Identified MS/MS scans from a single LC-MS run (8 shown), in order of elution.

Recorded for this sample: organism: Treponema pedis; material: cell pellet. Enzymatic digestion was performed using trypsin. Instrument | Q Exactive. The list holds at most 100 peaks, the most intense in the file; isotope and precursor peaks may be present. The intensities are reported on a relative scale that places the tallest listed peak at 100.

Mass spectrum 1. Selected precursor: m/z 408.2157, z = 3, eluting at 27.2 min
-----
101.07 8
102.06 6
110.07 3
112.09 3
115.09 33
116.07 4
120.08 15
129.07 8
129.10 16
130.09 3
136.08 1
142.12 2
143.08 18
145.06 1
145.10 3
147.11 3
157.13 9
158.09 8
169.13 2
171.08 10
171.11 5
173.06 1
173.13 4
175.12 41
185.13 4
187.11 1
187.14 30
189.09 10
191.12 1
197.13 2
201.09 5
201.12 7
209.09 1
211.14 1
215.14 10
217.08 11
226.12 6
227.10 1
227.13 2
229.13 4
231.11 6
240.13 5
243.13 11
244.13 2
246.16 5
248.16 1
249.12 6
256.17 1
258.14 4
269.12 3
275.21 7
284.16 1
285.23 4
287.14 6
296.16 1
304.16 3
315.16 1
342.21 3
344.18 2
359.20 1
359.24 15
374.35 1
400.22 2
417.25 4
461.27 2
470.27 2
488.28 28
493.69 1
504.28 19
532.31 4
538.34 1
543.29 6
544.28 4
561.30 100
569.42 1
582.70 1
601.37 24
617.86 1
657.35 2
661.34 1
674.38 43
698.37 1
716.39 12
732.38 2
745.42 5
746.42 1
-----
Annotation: y1 = 147.11 | y2 = 275.21 | y4 = 461.27 | y5 = 532.31 | y6 = 661.34 | y7 = 732.38 | y10²⁺ = 561.30 | b2 = 215.14 | b3 = 344.18 | y1-H2O = 129.10 | y1-NH3 = 130.09 | y3-NH3²⁺ = 187.11 | y5-NH3²⁺ = 258.14 | b2-H2O = 197.13 | b5-H2O = 544.28 | a2 = 187.14 | int. ADK = 315.16 | Imm-E = 102.06 | Imm-F = 120.08
Candidate peptides: {"TIEFAEAADKK": "very high, 99%"}
Theoretical neutral mass: 1221.6241 Da; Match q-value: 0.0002; Neutral mass: 1221.625 Da; Order not fixed by the main ion series: A8-D9
Probably co-isolated: AALGSLER (2+, m/z 408.73): b2 = 143.08 | y1 = 175.12 | y2 = 304.16 | b5 = 400.22 | y3 = 417.25 | y4 = 504.28 | y6 = 674.38 | y7 = 745.42

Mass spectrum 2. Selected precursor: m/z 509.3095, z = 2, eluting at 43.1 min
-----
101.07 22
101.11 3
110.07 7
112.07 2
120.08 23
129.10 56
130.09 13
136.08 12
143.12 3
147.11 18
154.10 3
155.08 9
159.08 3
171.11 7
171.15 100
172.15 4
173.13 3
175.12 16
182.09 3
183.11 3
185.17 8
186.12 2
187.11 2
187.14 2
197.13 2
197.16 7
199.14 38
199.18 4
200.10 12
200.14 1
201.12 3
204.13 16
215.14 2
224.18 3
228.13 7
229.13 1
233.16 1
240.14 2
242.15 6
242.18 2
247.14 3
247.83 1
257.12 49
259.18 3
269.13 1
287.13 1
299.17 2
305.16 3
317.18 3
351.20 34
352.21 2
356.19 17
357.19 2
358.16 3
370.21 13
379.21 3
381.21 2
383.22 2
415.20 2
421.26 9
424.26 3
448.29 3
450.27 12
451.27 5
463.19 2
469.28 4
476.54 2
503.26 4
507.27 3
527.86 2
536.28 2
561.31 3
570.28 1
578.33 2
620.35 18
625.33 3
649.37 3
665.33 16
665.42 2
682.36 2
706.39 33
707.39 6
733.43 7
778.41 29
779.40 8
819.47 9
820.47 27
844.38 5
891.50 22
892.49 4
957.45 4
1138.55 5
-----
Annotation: y1 = 147.11 | y2 = 204.13 | y3 = 351.20 | y4 = 450.27 | y5 = 578.33 | y6 = 649.37 | y7 = 706.39 | y8 = 819.47 | b2 = 199.14 | y1-H2O = 129.10 | y1-NH3 = 130.09 | y2-H2O = 186.12 | y2-NH3 = 187.11 | y5-NH3 = 561.31 | a2 = 171.15 | int. IGA = 242.15 | int. GAQ = 257.12 | int. AQV = 299.17 | int. GAQV = 356.19 | int. IGAQ = 370.21 | Imm-Q = 101.07 | Imm-K = 101.11 | Imm-F = 120.08 | a2 13C = 172.15 | y3 13C = 352.21 | int. GAQV 13C = 357.19 | y4 13C = 451.27 | y7 13C = 707.39
Candidate peptides: {"VVIGAQVFGK": "very high, 99%"}
Theoretical neutral mass: 1016.6019 Da; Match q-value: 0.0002; Neutral mass: 1016.604 Da; Order not fixed by the main ion series: none
Probably co-isolated: KLIEDVFR (2+, m/z 510.30): y1 = 175.12 | b2 = 242.18 | y3 = 421.26 | y4 = 536.28 | y5 = 665.33 | y6 = 778.41 | y7 = 891.50

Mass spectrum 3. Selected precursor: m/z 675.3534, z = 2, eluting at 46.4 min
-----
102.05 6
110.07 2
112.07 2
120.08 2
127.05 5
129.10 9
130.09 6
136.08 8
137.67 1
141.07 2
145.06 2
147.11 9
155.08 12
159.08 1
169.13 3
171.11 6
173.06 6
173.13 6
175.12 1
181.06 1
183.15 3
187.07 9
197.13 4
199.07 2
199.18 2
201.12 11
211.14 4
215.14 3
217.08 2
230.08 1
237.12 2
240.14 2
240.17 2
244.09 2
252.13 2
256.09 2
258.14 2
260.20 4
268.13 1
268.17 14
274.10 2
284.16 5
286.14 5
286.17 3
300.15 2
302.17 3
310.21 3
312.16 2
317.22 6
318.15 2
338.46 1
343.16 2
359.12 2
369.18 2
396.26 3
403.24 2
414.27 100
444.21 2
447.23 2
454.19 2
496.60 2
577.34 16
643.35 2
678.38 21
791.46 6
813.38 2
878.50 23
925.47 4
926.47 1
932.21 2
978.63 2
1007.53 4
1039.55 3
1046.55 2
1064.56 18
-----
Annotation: y1 = 147.11 | y2 = 260.20 | y3 = 317.22 | y4 = 414.27 | y5 = 577.34 | y6 = 678.38 | y7 = 791.46 | y8 = 878.50 | y9 = 1007.53 | y10 = 1064.56 | b2 = 173.06 | b3 = 286.14 | b4 = 343.16 | y1-H2O = 129.10 | y1-NH3 = 130.09 | y4-H2O = 396.26 | y10-H2O = 1046.55 | b3-H2O = 268.13 | b5-H2O = 454.19 | a2 = 145.06 | a3 = 258.14 | int. PG = 155.08 | int. GE-CO = 159.08 | int. LG = 171.11 | int. SI-CO = 173.13 | int. GE = 187.07 | int. IT-H2O = 197.13 | int. ES-H2O = 199.07 | int. SI = 201.12 | int. IT = 215.14 | int. ES = 217.08 | int. GES-H2O = 256.09 | int. PGL = 268.17 | int. GES = 274.10 | int. SIT-H2O = 284.16 | int. LGE = 300.15 | int. SIT = 302.17 | int. YPG = 318.15 | Imm-E = 102.05 | Imm-Y = 136.08
Candidate peptides: {"GDLGESITYPGLK": "very high, 99%"}
Theoretical neutral mass: 1348.6874 Da; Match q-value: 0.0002; Neutral mass: 1348.692 Da; Order not fixed by the main ion series: G1-D2

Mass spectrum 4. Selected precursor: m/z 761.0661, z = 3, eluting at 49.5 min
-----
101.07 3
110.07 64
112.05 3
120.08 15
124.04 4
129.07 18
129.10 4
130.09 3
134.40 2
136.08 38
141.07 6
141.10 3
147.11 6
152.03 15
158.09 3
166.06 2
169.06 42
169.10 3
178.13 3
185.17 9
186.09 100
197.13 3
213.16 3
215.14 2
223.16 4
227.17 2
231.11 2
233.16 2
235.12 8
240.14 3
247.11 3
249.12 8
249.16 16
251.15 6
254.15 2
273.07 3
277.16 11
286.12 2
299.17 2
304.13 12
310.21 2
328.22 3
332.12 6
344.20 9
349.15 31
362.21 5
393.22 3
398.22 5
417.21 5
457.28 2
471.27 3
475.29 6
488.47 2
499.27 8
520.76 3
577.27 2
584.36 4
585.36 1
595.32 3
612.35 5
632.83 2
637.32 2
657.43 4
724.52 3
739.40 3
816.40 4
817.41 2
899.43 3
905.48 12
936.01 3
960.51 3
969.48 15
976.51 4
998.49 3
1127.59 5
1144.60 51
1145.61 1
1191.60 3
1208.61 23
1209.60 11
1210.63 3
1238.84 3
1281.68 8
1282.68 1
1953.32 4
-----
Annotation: y1 = 147.11 | y3 = 393.22 | y8 = 969.48 | y9²⁺ = 520.76 | y11 = 1208.61 | b2 = 186.09 | b3 = 349.15 | y1-H2O = 129.10 | y1-NH3 = 130.09 | y5-CH4SO = 595.32 | y11-NH3 = 1191.60 | y12-CH4SO = 1281.68 | b2-NH3 = 169.06 | b3-NH3 = 332.12 | a2 = 158.09 | int. PA-CO = 141.10 | int. PA = 169.10 | int. PV = 197.13 | int. IT = 215.14 | int. IH-CO = 223.16 | int. LI = 227.17 | int. TF-H2O = 231.11 | int. HP = 235.12 | int. PAA = 240.14 | int. TF = 249.12 | int. YL-CO = 249.16 | int. IH = 251.15 | int. YL = 277.16 | int. LIT-H2O = 310.21 | int. LIT = 328.22 | int. ITF-H2O = 344.20 | int. ITF = 362.21 | int. FIH = 398.22 | int. LITF = 475.29 | int. TFIH = 499.27 | int. PVNHE = 577.27 | Imm-Q = 101.07 | Imm-H = 110.07 | Imm-F = 120.08 | Imm-Y = 136.08 | y12-CH4SO 13C = 1282.68
Candidate peptides: {"GQYLITFIHPAAPVNHEM[Oxidation]VK": "high, 90%"}
Theoretical neutral mass: 2280.1725 Da; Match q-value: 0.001; Neutral mass: 2280.176 Da; Order not fixed by the main ion series: G1-Q2, L4-H9, P10-A11, P13-E17, M18-V19

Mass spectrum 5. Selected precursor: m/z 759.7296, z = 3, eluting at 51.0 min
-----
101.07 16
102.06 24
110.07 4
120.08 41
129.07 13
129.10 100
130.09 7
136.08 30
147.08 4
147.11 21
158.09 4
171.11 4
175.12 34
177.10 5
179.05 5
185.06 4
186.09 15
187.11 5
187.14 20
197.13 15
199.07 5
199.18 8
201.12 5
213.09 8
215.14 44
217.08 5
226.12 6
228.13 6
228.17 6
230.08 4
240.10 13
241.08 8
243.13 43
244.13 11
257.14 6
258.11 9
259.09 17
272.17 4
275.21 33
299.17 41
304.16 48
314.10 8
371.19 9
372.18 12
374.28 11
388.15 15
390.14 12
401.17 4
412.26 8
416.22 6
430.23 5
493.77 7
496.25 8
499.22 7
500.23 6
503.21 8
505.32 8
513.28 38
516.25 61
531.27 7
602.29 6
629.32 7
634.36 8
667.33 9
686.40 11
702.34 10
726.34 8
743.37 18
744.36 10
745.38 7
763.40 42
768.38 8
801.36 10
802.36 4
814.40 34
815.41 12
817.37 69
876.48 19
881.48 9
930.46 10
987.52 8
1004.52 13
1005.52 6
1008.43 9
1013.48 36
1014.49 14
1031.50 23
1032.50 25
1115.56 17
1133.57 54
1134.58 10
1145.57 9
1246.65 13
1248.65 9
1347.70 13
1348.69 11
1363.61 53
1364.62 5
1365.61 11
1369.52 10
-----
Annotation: y1 = 147.11 | y2 = 275.21 | y3 = 374.28 | y4 = 505.32 | y5 = 634.36 | y6 = 763.40 | y7 = 876.48 | y9 = 1133.57 | y10 = 1246.65 | y11 = 1347.70 | b2 = 244.13 | b4 = 430.23 | b5 = 531.27 | b7 = 702.34 | b8 = 817.37 | b9 = 930.46 | b10 = 1031.50 | b10²⁺ = 516.25 | y1-H2O = 129.10 | y1-NH3 = 130.09 | y6-H2O = 745.38 | y8-NH3 = 987.52 | y8-H2O²⁺ = 493.77 | y9-H2O = 1115.56 | b2-H2O = 226.12 | b10-H2O = 1013.48 | int. IEQ = 371.19 | int. TGND = 388.15 | int. EEM = 390.14 | int. EQIE = 500.23 | Imm-Q = 101.07 | Imm-E = 102.06 | b10 13C = 1032.50 | y9 13C = 1134.58
Candidate peptides: {"KDSVTGNDLTIEQIEEMVKK": "very high, 99%"}
Theoretical neutral mass: 2276.1570 Da; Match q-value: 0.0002; Neutral mass: 2276.167 Da; Order not fixed by the main ion series: K1-D2, S3-V4, G6-N7, E12-Q13

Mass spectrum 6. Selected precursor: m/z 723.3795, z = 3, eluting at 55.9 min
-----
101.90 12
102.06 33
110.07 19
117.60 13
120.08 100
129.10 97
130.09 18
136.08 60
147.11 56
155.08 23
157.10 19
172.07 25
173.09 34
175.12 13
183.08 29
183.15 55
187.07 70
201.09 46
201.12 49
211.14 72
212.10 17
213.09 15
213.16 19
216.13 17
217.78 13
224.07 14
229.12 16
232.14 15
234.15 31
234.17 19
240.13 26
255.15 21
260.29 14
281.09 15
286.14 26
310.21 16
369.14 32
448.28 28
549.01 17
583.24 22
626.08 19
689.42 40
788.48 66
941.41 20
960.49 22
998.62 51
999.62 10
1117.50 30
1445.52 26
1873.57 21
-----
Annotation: y1 = 147.11 | y2 = 234.15 | y4 = 448.28 | y6 = 689.42 | y7 = 788.48 | y9 = 998.62 | b2 = 201.09 | y1-H2O = 129.10 | y1-NH3 = 130.09 | y2-H2O = 216.13 | b2-H2O = 183.08 | b4-H2O = 369.14 | b6-H2O = 583.24 | a1 = 102.06 | a2 = 173.09 | int. EGV = 286.14 | int. PLV = 310.21 | y9 13C = 999.62
Candidate peptides: {"EAEGVDINGNGNPLVLQTLSK": "high, 90%"}
Theoretical neutral mass: 2167.1121 Da; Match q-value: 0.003; Neutral mass: 2167.117 Da; Order not fixed by the main ion series: E1-A2, E3-N12, P13-L14, L16-Q17, T18-L19

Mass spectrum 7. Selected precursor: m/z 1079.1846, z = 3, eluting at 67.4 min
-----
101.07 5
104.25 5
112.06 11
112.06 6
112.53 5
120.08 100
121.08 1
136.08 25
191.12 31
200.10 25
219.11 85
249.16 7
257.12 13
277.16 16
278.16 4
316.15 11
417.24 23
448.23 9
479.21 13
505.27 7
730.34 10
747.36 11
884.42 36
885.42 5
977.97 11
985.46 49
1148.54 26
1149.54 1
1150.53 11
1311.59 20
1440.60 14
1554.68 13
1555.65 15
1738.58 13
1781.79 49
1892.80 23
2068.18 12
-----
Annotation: y3 = 417.24 | y6 = 747.36 | y7 = 884.42 | y8 = 985.46 | y9 = 1148.54 | y10 = 1311.59 | y12 = 1554.68 | y15 = 1781.79 | b2 = 219.11 | y6-NH3 = 730.34 | y16-NH3 = 1892.80 | a2 = 191.12 | int. AQ = 200.10 | int. LY-CO = 249.16 | int. AQG = 257.12 | int. LY = 277.16 | int. SDLY = 479.21 | Imm-Q = 101.07 | Imm-F = 120.08 | Imm-Y = 136.08 | Imm-F 13C = 121.08 | int. LY 13C = 278.16 | y7 13C = 885.42 | y9 13C = 1149.54
Candidate peptides: {"FAAQGFSDLYILQGGLNEYYTHNTDLER": "high, 90%"}
Theoretical neutral mass: 3234.5258 Da; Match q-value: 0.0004; Neutral mass: 3234.532 Da; Order not fixed by the main ion series: F1-A2, A3-Q13, G14-L16, N17-E18, N23-D25, L26-R28

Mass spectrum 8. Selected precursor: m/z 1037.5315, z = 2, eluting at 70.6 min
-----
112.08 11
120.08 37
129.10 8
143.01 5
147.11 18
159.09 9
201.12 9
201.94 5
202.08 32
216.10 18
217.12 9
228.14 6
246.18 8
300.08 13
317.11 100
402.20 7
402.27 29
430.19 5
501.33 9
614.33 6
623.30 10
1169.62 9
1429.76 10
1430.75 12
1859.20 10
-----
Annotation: y1 = 147.11 | y2 = 246.18 | y4 = 402.27 | y5 = 501.33 | y10 = 1169.62 | y12 = 1429.76 | b2 = 202.08 | b3 = 317.11 | b4 = 430.19 | y1-H2O = 129.10 | b3-NH3 = 300.08 | int. NT = 216.10 | int. IN = 228.14 | Imm-F = 120.08
Candidate peptides: {"SNDINTFIEYTQFVGVVK": "very high, 99%"}
Theoretical neutral mass: 2073.0419 Da; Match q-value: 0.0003; Neutral mass: 2073.048 Da; Order not fixed by the main ion series: S1-N2, N5-T6, F7-I8, E9-F13, G15-V16